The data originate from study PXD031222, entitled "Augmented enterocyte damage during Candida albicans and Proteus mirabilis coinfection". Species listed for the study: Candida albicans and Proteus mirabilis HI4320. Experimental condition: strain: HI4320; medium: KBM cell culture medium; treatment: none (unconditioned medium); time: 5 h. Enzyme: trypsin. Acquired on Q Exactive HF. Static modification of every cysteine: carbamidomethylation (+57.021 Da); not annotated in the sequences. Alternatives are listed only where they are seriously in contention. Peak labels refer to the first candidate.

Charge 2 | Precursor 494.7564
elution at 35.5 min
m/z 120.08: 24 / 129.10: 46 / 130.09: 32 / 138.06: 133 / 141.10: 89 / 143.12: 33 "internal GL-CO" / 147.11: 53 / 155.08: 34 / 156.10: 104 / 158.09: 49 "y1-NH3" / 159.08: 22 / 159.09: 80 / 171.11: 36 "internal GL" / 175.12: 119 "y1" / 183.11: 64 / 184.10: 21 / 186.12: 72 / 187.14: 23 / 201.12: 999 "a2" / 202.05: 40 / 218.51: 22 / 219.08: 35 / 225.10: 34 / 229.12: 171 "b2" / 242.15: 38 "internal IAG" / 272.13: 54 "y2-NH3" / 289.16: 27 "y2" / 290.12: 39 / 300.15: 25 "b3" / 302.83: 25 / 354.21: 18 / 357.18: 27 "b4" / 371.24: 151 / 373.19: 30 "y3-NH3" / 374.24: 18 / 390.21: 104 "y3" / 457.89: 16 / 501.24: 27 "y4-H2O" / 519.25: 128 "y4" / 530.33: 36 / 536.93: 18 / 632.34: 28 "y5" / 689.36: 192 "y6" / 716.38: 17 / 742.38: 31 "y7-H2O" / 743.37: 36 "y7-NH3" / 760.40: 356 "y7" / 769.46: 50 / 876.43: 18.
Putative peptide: DIAGLETNR
Reliability: 0.99
PTMs: none
Molecular formula: C40H69N13O16
Calculated monoisotopic mass: 987.4985 Da
Matched intensity: 65%
Bond coverage: 7 of 8
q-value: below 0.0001
Protein match: NADH dehydrogenase (ndh, B4EVE9)
Protein positions: 285-293
Species: Proteus mirabilis